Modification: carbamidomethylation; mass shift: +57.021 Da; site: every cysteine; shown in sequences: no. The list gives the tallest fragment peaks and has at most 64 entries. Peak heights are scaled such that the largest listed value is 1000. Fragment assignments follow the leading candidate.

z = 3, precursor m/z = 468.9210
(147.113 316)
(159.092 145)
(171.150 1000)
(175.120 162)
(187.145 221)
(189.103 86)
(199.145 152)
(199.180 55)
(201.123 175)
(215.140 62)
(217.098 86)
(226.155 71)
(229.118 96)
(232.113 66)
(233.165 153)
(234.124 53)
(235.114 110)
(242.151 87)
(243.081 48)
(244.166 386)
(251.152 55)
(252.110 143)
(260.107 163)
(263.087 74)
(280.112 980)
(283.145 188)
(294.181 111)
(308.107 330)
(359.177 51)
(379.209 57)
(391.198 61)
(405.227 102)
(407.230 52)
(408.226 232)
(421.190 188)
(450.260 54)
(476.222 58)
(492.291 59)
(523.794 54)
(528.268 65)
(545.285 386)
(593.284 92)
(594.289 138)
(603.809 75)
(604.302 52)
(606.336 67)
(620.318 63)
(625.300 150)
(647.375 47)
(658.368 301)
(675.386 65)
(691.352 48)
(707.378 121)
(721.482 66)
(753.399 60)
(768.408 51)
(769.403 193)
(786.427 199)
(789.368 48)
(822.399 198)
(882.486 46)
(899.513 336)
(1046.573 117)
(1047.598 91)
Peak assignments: 171.150 = a2, 545.285 = y4, 899.513 = y7, 147.113 = y1, 658.368 = y5, 408.226 = y3, 786.427 = y6, 769.403 = y6-NH3, 421.190 = int CFL, 199.145 = b2, 1046.573 = y8, 294.181 = y2, 603.809 = y9²⁺, 391.198 = y3-NH3, 492.291 = int LQLH, 379.209 = int QLH, 450.260 = y7²⁺, 523.794 = y8²⁺, 359.177 = b3, 882.486 = y7-NH3
Best candidate: VVCFLQLHNFK, high, 99%
Mods: only the fixed ones | Calculated mass: 1403.7384 Da | Precursor mass error: +2.0 ppm | Intensity explained: 41% | From protein: Signal recognition particle subunit SRP72 (A0A8R2M5E1) | Protein positions: 50-60 | Species: Bombyx mori | Precursor neutral mass: 1403.741 Da | Order taken from the database: none

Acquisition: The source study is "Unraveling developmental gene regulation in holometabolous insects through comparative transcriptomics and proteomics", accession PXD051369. Sample origin: Bombyx mori. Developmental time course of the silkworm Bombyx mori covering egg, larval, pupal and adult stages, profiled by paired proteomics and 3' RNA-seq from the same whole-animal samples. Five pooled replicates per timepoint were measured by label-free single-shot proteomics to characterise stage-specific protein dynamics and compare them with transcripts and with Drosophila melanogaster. Enzymatic digestion was performed using trypsin. Note that the data were acquired on Orbitrap Exploris 480 with HCD fragmentation.